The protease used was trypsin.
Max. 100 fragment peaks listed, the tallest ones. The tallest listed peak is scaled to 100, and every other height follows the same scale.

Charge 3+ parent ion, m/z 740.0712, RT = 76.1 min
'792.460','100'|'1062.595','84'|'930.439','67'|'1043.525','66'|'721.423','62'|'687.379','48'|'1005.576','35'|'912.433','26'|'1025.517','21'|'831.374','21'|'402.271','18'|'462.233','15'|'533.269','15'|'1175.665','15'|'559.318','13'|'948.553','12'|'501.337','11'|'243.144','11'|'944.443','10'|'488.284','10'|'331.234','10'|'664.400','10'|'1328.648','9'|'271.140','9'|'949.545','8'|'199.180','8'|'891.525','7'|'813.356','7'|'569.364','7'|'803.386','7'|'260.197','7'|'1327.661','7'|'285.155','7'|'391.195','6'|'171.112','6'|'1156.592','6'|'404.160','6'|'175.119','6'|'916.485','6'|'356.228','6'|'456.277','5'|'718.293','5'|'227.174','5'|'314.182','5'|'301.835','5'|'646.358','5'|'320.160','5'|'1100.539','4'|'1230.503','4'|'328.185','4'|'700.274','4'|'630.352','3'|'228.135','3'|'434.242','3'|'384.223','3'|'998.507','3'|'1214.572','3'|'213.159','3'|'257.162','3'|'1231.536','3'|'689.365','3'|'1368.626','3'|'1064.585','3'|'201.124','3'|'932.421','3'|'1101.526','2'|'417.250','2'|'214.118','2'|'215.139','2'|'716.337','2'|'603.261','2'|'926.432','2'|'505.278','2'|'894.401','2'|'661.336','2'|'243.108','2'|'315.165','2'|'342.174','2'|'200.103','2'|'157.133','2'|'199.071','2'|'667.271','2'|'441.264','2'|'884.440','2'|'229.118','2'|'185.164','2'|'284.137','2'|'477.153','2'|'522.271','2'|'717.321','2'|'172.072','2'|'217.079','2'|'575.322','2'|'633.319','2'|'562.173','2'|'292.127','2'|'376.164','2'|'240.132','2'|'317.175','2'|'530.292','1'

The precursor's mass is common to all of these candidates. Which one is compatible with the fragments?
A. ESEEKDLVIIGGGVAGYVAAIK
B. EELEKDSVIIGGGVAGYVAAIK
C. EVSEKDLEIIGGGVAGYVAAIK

Best fit: A

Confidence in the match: confident, 99%
Peak assignments: 260.197 y2 +IK, 331.234 y3 +A, 402.271 y4 +A, 501.337 y5 +V, 664.400 y6 +Y, 721.423 y7 +G, 792.460 y8 +A, 891.525 y9 +V, 948.553 y10 +G, 1005.576 y11 +G, 1062.595 y12 +G, 1175.665 y13 +I, 217.079 b2 +ES, 603.261 b5 +EEK, 718.293 b6 +D, 831.374 b7 +L, 930.439 b8 +V, 1043.525 b9 +I, 522.271 b9++, 1156.592 b10 +I, 1327.661 b13 +GGG, 199.071 b2-H2O, 700.274 b6-H2O, 813.356 b7-H2O, 912.433 b8-H2O, 1025.517 b9-H2O, 171.112 int(IG), 172.072 int(GGG), 185.164 int(LV-CO), 199.180 int(II-CO), 201.124 int(DL-CO), 213.159 int(LV), 214.118 int(GGV), 227.174 int(II), 228.135 int(IGG), 229.118 int(DL), 271.140 int(GGGV), 285.155 int(IGGG), 292.127 int(AGY), 320.160 int(GYV), 328.185 int(DLV), 391.195 int(VAGY), 456.277 int(KDLV)